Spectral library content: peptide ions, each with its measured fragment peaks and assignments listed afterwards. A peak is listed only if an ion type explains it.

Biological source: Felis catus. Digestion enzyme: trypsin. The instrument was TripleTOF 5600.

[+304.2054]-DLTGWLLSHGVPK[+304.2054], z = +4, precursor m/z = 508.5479
110.071	440	imm H
159.090	659	imm W
264.107	91	int SHG-H2O
274.686	120	y2^2+
282.120	309	int SHG
420.237	999	b1
451.322	417	y1
505.326	131	a2
533.314	177	b2
548.375	691	y2
616.357	112	b3-H2O
634.362	144	b3
673.373	98	b4-H2O
704.459	188	y4
877.489	120	b5
990.560	87	b6
1103.645	68	b7
Match confidence: very high, 99%

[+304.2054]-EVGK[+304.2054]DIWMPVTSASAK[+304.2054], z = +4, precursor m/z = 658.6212
159.091	353	imm W
305.210	439	cleaved tag
434.263	206	b1
451.315	999	y1
522.345	322	y2
533.312	123	b2
569.334	594	b5^2+
609.387	608	y3
718.907	467	b7^2+
767.460	198	y5
868.500	251	y6
1222.751	144	a6
1250.748	548	b6
1567.872	749	b8
Match confidence: very high, 99%

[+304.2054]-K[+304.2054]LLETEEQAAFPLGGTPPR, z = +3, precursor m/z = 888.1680
175.118	60	y1
255.145	90	y2-NH3
305.212	97	cleaved tag
352.195	270	y3-NH3
369.226	202	y3
369.261	119	b1^2+
527.286	69	y5
584.316	269	y6
697.391	82	y7
737.506	67	b1
794.447	999	y8
850.586	67	b2
935.669	69	a3
941.506	164	y9
1012.565	366	y10
1083.605	223	y11
1092.721	205	b4
1211.639	186	y12
1322.799	190	b6
1451.858	97	b7
1469.761	122	y14
1579.908	284	b8
1650.937	332	b9
1721.961	119	b10
Match confidence: very high, 99%

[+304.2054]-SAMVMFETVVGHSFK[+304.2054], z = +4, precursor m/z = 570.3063
104.054	178	imm M
294.158	213	int VGH
305.215	188	cleaved tag
392.237	284	b1
445.267	320	b2-H2O
463.278	786	b2
566.329	391	a3
594.320	999	b3
685.421	313	y3
693.401	320	b4
822.488	117	y4
824.444	213	b5
Match confidence: very high, 99%

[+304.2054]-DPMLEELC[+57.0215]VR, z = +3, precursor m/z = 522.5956
104.053	145	imm M
158.092	212	y1-NH3
175.118	555	y1
305.211	240	cleaved tag
420.240	999	b1
434.223	154	y3
517.287	235	b2
648.330	248	b3
676.337	149	y5
805.376	231	y6
918.480	181	y7
Match confidence: very high, 99%